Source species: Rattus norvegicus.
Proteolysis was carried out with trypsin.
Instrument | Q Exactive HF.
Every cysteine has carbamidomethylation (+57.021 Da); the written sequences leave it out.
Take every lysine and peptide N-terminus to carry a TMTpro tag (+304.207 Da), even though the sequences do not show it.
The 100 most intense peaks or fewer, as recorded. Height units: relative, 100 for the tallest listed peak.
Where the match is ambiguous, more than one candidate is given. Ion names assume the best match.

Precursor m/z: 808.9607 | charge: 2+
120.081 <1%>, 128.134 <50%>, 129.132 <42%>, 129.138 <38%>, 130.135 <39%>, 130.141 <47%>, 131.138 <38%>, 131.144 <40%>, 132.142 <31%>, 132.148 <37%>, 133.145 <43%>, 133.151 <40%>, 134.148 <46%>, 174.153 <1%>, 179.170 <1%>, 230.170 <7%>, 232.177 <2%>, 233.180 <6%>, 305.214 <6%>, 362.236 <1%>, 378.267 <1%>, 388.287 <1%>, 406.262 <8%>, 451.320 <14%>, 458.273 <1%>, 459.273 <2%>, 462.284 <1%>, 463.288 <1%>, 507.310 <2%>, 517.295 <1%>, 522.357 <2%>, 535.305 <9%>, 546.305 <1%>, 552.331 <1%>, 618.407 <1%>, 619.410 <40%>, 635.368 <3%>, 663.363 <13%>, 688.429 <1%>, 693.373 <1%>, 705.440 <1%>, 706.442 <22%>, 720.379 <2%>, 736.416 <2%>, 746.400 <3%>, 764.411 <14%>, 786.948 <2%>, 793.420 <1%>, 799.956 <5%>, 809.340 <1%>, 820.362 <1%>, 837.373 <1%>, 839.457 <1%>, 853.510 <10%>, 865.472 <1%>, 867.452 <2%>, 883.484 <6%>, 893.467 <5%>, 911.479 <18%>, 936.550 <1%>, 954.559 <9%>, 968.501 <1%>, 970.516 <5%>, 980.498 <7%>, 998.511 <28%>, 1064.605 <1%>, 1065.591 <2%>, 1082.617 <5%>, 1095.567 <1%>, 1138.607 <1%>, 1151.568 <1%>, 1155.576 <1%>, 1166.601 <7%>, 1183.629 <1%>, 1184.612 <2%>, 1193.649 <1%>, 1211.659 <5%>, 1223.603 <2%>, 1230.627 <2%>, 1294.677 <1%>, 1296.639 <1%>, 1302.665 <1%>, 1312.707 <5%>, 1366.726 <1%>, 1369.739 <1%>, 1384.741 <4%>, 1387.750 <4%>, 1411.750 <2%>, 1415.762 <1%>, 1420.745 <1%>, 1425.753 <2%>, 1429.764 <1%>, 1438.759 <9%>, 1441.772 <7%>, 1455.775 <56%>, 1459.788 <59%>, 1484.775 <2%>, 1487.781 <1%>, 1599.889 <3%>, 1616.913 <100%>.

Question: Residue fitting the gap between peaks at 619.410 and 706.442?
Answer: Gap 87.032: serine (S), residue mass 87.032.

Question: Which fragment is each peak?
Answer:
451.32,y1
522.36,y2
619.41,y3
706.44,y4
853.51,y5
954.56,y6
1082.62,y7
1211.66,y8
406.26,b1
535.31,b2
663.36,b3
764.41,b4
911.48,b5
998.51,b6
1095.57,b7
1166.60,b8
688.43,y4-18
936.55,y6-18
1064.61,y7-18
1065.59,y7-17
1193.65,y8-18
517.30,b2-18
746.40,b4-18
893.47,b5-18
980.50,b6-18
378.27,a1
507.31,a2
635.37,a3
736.42,a4
883.48,a5
970.52,a6
1138.61,a8
799.96,prec-18^2
1616.91,prec
120.08,imm F
305.21,tag ion
128.13,reporter
129.13,reporter
129.14,reporter
130.14,reporter
130.14,reporter
131.14,reporter
131.14,reporter
132.14,reporter
132.15,reporter
133.15,reporter
133.15,reporter
134.15,reporter

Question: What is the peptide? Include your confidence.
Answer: {"TEQTFSPAK": "firm, 99%"}

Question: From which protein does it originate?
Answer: Adducin 1 (Add1, A0A8I6ALT1), residues 583 to 591.

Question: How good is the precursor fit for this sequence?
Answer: Calculated m/z: 808.9606; error: +0.1 ppm.

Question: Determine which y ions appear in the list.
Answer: y1, y2, y3, y4, y5, y6, y7 and y8.